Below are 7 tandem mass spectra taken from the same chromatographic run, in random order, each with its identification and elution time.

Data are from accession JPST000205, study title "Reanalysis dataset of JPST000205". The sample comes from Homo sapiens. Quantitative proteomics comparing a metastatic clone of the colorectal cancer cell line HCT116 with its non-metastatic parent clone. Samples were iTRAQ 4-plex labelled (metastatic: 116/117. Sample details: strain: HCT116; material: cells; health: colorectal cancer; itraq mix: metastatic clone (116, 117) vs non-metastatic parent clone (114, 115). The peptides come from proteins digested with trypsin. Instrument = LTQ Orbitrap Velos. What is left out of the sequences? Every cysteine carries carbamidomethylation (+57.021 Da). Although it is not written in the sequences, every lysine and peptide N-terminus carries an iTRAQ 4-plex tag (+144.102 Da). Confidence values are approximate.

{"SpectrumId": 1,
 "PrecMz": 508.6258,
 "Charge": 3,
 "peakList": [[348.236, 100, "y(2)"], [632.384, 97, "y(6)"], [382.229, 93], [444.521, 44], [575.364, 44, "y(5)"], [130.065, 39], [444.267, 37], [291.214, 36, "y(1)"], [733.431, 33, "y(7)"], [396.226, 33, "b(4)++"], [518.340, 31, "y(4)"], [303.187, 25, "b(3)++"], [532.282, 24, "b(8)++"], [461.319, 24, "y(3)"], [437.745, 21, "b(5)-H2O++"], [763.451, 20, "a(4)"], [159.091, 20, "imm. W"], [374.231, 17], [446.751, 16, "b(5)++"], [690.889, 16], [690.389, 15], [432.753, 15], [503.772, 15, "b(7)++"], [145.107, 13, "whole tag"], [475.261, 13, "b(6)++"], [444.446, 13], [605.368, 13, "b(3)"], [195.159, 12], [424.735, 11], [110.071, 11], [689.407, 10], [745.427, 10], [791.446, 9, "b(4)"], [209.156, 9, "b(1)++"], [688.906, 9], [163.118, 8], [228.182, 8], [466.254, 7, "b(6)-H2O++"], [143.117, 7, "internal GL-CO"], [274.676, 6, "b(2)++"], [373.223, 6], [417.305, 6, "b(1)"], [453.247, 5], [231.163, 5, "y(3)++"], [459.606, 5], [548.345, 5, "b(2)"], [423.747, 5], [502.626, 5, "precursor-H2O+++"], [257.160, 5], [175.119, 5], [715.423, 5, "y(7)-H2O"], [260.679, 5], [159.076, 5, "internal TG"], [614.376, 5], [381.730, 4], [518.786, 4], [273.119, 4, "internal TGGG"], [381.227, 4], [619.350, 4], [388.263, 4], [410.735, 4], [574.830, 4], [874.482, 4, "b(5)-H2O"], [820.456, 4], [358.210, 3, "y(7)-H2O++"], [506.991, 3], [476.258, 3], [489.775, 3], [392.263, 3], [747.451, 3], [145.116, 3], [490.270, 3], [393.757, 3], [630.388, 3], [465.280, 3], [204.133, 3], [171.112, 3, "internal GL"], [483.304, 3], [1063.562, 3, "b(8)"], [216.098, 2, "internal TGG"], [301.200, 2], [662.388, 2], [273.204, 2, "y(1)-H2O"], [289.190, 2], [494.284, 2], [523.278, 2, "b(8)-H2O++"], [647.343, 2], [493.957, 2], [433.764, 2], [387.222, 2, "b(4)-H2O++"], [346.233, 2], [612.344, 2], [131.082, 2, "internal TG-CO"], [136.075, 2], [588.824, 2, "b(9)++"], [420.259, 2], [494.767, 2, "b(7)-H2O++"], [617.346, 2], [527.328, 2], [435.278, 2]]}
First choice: KMGWTGGGLGK
Posterior probability: 0.99
Eluted at 40.5 min

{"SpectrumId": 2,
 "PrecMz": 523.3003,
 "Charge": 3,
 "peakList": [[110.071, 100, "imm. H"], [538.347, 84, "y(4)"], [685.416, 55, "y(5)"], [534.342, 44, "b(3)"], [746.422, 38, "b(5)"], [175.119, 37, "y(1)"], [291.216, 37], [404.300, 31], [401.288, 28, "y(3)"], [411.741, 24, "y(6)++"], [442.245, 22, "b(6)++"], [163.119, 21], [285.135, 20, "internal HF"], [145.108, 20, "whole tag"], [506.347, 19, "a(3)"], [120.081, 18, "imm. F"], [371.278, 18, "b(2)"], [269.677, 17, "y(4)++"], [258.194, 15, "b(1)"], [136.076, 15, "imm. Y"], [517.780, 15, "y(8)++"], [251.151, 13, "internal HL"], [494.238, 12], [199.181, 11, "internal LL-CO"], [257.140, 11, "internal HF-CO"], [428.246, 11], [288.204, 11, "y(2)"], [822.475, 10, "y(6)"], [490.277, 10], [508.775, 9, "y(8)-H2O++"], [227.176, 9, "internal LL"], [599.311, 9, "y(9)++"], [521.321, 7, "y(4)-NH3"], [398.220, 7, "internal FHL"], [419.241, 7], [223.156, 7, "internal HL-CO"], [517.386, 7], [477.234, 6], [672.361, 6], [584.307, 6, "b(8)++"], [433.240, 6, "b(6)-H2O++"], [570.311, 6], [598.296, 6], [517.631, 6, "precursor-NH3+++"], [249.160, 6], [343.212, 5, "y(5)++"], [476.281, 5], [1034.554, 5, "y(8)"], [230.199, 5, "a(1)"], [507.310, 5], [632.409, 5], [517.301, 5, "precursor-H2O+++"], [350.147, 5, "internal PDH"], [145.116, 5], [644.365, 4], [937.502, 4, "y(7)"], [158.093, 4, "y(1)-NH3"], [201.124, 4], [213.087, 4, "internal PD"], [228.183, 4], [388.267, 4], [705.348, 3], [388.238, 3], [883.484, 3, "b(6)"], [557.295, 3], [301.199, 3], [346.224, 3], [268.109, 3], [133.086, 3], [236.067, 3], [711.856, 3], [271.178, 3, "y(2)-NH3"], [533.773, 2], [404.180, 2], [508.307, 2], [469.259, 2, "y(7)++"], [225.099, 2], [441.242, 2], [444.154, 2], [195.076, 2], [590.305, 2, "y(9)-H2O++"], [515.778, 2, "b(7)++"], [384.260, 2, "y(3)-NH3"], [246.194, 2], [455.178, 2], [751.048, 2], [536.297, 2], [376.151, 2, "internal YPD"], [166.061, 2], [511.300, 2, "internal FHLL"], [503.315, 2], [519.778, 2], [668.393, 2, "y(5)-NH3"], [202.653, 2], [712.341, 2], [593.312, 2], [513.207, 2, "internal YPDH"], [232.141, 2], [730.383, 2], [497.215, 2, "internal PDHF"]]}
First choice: LLYPDHFHLLR
Posterior probability: 0.99
Eluted at 76.9 min

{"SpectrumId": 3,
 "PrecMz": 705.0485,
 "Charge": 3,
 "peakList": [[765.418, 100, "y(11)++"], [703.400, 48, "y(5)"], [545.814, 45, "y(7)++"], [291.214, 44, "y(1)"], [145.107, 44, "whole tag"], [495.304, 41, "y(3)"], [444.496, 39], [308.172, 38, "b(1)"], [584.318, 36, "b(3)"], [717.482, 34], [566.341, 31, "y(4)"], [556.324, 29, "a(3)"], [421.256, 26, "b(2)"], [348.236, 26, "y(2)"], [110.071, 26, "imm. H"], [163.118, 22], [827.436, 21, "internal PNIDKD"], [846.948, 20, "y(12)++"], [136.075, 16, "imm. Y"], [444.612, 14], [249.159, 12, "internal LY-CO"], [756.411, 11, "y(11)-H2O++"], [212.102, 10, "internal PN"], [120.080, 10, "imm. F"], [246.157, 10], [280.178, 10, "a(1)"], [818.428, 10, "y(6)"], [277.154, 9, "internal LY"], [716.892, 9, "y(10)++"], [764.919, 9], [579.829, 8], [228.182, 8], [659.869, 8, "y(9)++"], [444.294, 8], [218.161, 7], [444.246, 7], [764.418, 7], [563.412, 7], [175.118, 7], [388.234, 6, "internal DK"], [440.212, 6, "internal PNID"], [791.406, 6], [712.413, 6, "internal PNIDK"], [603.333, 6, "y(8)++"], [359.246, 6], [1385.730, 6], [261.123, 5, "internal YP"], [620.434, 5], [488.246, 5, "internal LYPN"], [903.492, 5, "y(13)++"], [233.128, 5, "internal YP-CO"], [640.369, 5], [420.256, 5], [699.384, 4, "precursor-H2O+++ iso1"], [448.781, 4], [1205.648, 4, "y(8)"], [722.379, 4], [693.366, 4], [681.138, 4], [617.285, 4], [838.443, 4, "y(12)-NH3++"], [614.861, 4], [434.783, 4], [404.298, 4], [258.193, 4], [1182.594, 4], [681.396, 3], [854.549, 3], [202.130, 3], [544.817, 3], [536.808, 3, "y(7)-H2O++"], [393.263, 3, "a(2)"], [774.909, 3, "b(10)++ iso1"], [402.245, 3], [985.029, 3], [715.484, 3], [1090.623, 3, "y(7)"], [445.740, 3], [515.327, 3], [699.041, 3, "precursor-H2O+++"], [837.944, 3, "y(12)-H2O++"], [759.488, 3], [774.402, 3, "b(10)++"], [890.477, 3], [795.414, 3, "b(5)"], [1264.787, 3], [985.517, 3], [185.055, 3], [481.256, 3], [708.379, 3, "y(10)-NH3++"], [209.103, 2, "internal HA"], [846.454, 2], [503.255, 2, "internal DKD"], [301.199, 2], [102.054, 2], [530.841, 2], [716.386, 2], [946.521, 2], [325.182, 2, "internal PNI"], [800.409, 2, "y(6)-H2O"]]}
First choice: YLYPNIDKDHAFGK
Posterior probability: 0.99
Eluted at 62.5 min

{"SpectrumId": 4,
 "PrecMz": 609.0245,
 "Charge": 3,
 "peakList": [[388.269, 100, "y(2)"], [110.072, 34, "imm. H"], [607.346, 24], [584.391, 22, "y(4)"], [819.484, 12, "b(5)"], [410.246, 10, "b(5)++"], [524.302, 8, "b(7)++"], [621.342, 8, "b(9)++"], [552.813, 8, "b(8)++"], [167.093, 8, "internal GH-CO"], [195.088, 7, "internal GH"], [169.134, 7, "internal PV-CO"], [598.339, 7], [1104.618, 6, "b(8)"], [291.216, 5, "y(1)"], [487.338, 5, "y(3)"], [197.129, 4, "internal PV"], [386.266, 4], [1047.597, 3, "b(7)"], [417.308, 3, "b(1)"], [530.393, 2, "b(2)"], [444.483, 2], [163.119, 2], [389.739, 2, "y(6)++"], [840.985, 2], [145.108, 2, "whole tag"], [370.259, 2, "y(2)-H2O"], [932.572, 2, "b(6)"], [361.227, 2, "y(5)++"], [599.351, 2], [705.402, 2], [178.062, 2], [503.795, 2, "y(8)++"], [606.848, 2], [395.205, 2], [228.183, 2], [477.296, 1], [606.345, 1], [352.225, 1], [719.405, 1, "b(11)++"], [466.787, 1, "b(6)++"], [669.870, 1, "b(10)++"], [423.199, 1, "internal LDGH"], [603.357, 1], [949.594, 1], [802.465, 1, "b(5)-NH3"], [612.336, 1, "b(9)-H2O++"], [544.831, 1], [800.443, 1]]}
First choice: KISSDLDGHPVPK
Posterior probability: 0.99
Eluted at 33.5 min

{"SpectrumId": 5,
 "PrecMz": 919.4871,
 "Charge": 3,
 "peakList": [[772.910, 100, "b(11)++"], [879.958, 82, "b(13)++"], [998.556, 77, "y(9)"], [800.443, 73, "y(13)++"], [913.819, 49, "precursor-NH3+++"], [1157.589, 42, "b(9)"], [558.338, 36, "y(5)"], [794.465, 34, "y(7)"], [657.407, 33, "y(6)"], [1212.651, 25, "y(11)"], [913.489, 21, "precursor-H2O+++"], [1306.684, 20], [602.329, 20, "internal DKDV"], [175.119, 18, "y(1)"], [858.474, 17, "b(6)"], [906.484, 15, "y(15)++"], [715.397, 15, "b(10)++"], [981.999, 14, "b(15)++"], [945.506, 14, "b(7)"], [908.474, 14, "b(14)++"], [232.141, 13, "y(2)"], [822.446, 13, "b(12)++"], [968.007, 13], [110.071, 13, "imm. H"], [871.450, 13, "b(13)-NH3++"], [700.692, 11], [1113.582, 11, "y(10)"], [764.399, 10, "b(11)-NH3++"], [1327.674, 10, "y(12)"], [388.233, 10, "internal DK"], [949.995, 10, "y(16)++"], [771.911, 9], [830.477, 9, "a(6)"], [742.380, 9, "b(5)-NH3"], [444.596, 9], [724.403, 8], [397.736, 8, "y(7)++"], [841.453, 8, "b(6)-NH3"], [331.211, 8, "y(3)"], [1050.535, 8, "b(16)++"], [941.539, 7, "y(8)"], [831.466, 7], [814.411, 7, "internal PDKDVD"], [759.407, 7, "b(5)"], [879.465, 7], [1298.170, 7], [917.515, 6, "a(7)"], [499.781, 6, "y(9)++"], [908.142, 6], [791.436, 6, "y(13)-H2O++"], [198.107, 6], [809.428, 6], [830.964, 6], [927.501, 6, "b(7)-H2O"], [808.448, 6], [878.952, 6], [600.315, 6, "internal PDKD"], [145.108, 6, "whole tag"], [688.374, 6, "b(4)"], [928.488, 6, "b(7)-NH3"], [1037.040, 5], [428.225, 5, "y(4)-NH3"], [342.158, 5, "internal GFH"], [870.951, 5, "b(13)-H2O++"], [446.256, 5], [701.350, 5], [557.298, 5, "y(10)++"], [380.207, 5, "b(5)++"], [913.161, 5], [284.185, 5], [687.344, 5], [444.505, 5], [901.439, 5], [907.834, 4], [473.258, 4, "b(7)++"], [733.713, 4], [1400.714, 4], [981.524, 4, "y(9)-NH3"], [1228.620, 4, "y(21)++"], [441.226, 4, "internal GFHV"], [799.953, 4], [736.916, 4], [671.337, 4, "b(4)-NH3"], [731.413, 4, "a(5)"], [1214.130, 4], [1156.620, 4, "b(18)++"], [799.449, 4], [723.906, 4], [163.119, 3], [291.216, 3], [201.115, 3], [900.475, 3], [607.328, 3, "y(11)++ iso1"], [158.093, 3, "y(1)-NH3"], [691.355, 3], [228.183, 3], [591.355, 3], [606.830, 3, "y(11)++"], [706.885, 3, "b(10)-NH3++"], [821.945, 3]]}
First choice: RICNAVSPDKDVDGFHVINVGR
Posterior probability: 0.99
Eluted at 61.4 min

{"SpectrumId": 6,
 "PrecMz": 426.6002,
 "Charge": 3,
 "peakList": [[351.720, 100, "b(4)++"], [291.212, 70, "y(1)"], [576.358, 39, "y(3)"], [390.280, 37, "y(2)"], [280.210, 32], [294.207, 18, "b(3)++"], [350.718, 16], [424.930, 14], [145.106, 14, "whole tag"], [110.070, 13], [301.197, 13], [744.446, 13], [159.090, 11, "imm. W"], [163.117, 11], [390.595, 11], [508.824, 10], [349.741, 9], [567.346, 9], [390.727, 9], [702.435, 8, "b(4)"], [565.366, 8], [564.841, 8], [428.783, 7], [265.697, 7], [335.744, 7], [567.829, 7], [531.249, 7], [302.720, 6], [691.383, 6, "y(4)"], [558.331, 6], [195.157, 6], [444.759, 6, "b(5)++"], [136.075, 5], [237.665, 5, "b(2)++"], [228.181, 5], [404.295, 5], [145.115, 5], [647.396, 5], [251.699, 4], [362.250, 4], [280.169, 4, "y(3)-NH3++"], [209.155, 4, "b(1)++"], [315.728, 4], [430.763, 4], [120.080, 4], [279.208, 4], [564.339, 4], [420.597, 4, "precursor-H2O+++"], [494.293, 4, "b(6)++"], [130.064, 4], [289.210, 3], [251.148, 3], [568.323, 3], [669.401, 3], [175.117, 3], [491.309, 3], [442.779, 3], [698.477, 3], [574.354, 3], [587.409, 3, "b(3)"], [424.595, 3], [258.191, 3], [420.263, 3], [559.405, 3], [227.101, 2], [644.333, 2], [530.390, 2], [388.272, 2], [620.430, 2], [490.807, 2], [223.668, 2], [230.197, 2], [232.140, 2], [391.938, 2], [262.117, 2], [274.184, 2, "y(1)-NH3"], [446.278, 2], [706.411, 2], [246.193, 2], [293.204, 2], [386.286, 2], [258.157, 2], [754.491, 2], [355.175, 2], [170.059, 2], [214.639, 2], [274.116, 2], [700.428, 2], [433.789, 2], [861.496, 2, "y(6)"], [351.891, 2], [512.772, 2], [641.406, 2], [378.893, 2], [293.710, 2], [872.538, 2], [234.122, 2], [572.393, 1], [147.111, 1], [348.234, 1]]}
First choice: KGLDWVK
Posterior probability: 0.99
Eluted at 41.2 min

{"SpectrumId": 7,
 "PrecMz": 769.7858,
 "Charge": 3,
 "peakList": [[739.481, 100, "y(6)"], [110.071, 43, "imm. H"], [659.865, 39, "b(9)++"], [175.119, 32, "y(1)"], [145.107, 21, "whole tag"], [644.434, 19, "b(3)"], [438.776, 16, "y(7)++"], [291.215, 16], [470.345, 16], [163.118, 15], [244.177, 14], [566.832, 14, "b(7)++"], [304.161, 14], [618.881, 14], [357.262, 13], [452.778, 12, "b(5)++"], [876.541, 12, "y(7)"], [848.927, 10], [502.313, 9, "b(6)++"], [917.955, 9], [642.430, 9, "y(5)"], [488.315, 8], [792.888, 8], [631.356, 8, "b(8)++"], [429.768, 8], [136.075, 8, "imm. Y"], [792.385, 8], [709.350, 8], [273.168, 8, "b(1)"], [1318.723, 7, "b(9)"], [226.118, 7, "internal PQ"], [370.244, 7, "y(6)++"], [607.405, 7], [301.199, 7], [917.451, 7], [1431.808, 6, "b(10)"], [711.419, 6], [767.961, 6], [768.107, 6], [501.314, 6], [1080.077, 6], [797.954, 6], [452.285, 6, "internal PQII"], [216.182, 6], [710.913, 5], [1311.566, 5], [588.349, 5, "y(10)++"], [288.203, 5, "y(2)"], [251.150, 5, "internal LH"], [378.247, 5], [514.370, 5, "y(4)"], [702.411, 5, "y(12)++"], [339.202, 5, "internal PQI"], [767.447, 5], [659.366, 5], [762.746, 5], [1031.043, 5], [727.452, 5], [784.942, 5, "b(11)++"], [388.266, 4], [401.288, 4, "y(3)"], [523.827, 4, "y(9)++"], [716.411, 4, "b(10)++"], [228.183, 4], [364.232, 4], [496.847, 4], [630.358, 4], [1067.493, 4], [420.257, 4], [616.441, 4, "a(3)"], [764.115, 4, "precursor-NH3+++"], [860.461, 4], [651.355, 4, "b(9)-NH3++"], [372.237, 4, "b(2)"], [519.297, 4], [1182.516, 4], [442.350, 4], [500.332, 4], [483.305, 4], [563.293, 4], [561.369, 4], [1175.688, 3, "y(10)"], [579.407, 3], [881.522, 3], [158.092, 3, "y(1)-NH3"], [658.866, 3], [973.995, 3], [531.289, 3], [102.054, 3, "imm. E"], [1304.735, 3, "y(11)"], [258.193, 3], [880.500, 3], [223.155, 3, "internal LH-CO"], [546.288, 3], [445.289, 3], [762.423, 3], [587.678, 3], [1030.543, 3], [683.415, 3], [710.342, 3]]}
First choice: QVKPYVEEGLHPQIIIR
Posterior probability: 0.99
Eluted at 69.4 min